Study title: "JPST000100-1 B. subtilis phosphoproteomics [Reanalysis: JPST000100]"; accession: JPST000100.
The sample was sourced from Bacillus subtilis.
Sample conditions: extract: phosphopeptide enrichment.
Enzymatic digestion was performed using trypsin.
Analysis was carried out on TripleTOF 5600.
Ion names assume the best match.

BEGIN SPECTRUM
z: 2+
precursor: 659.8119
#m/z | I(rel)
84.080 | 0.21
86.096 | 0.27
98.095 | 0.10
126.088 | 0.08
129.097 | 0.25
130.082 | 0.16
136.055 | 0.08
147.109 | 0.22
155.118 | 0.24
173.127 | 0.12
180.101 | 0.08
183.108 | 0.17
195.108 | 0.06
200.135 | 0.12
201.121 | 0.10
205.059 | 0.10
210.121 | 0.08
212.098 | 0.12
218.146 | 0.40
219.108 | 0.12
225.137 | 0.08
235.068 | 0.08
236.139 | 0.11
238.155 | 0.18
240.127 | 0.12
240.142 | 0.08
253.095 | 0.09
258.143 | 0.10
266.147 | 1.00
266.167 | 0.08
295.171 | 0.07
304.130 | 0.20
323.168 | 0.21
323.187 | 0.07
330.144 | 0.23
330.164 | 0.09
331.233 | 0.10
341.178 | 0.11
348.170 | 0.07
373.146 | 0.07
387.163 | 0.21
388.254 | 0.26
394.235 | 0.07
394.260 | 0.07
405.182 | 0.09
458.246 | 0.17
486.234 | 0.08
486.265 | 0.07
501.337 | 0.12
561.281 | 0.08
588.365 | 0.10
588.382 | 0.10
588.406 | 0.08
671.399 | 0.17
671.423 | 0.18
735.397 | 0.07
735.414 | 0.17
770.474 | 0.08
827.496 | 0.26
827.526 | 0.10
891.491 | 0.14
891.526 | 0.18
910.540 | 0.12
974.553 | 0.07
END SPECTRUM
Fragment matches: y2 +AK 218.146 | y3 +I 331.233 | y4 +G 388.254 | y5 +L 501.337 | y6 +S 588.365 | y7 +M(ox) 735.414 | y9 +GV 891.491 | y2-NH3 201.121 | y8-CH4SO 770.474 | y9-CH4SO 827.496 | b3-H3PO4 330.144 | b4-H3PO4 387.163 | b5-H3PO4 486.234 | a2 253.095 | int SLG 258.143 | int M(ox)GV 304.130 | immonium K-NH3 84.080 | immonium L/I 86.096
ID: S(ph)IM(ox)GVM(ox)SLGIAK
How sure: 99%
Mods: phosphorylation on S1, oxidation on M3 and oxidation on M6
Calculated mass: 1317.6074 Da
Mass error: +1.4 ppm
Share of listed intensity explained: 34%
Cleavages seen: 7 of 11
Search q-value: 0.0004
Source protein: Phosphocarrier protein HPr (ptsH, P08877)
Stretches of unproven order: S1-M3, G4-V5, A11-K12